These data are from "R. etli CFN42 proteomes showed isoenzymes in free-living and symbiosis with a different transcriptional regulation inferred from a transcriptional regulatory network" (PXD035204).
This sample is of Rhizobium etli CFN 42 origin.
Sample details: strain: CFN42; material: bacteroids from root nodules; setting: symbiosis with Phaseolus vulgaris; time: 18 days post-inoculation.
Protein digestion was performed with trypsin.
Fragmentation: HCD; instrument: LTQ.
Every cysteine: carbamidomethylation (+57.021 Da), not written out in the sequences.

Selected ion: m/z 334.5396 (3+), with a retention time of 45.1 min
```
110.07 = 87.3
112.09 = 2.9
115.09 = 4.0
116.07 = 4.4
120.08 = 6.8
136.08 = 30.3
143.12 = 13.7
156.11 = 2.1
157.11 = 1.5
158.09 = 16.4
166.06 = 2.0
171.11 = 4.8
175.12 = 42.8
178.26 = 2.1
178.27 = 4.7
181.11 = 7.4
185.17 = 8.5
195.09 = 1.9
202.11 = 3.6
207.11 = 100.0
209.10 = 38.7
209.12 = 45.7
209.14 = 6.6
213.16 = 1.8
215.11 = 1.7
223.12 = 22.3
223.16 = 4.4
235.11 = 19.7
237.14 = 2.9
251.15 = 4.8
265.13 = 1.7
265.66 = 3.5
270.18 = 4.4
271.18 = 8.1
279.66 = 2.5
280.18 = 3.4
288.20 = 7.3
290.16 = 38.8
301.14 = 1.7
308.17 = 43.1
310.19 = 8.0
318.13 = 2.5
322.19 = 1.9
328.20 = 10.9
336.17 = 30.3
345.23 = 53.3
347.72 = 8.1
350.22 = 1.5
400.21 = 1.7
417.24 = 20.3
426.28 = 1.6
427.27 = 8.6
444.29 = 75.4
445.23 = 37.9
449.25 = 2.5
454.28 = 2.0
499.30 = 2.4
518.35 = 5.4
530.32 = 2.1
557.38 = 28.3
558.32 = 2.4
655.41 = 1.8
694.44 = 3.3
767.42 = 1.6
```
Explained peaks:
| m/z | ion |
|---|---|
| 175.12 | y_1 +R |
| 288.20 | y_2 +L |
| 345.23 | y_3 +G |
| 444.29 | y_4 +V |
| 557.38 | y_5 +L |
| 694.44 | y_6 +H |
| 347.72 | y_6^2+ |
| 209.10 | b_2 +HA |
| 308.17 | b_3 +V |
| 445.23 | b_4 +H |
| 223.12 | b_4^2+ |
| 558.32 | b_5 +L |
| 279.66 | b_5^2+ |
| 157.11 | y_1-H2O |
| 158.09 | y_1-NH3 |
| 271.18 | y_2-NH3 |
| 328.20 | y_3-NH3 |
| 426.28 | y_4-H2O |
| 427.27 | y_4-NH3 |
| 290.16 | b_3-H2O |
| 181.11 | a_2 |
| 280.18 | a_3 |
| 417.24 | a_4 |
| 530.32 | a_5 |
| 143.12 | int AV-CO |
| 171.11 | int AV |
| 185.17 | int LV-CO |
| 209.14 | int VH-CO |
| 213.16 | int LV |
| 223.16 | int HL-CO |
| 237.14 | int VH |
| 251.15 | int HL |
| 270.18 | int LVG |
| 350.22 | int VHL |
| 110.07 | imm(H) |
| 112.09 | imm(R-NH3) |
Match: HAVHLVGLR
Reliability: secure, 99%
Mods: none
Chemical formula: C45H76N16O10
Monoisotopic mass: 1000.5930 Da
Mass error: +3.9 ppm
Explained intensity: 68%
Bonds covered: 7 of 8
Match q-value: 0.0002
Protein: Hypothetical conserved protein (RHE_CH01994, Q2K8Q7)
Position in protein: 951-959
Order not shown by the fragments: H1-A2